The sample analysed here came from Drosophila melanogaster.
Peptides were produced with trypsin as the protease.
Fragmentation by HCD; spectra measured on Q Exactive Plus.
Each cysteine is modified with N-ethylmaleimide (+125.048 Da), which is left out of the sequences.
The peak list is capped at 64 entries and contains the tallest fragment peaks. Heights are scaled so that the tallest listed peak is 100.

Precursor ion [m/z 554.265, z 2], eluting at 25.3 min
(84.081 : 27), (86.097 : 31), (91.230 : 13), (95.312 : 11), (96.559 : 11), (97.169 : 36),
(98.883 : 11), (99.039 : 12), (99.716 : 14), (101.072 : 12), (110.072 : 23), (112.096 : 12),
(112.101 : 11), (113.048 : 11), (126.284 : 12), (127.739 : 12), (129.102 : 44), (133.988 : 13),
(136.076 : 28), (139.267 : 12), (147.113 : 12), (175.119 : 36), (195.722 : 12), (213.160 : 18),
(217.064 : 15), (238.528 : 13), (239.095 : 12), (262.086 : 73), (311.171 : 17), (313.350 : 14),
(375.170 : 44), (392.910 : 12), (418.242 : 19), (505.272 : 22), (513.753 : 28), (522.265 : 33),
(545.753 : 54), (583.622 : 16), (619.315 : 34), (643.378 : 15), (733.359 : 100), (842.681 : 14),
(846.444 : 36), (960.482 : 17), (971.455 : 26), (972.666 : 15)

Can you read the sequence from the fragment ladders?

The 2+ precursor at m/z 554.265 corresponds to a neutral mass of 1106.515 Da.

y ions in order from the C-terminus, measured from water plus a proton (19.018):
y1 175.119: +156.101 = R
y 418.242: +243.123 = a gap, perhaps D + K, or R + S
y 505.272: +87.030 = S
y 619.315: +114.043 = N
y 733.359: +114.044 = N
y 846.444: +113.085 = L/I
y 960.482: +114.038 = N
MH+ - last y ion: 147.04 = M(+15.99)

b ladder, starting at 1.007 for a proton, read from the N-terminus:
b2 262.086: +261.079 = a gap, perhaps M(+15.99) + N
b3 375.170: +113.084 = L/I

Reading, N- to C-terminus: M(ox)NLNNS[243.123 Da]R (unresolved stretches are given as masses). L is written for L/I.

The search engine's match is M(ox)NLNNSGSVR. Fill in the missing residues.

243.123 Da is GSV, whose residues add up to 243.122.
The whole peptide comes to 1106.514 Da, against 1106.515 measured.

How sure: 99%
Peak identities:
* 86.10 = imm L/I
* 175.12 = y1
* 262.09 = b2
* 311.17 = b3-CH4SO
* 375.17 = b3
* 418.24 = y4
* 505.27 = y5
* 522.27 = precursor-CH4SO++
* 545.75 = precursor-NH3++
* 619.32 = y6
* 733.36 = y7
* 846.44 = y8
* 960.48 = y9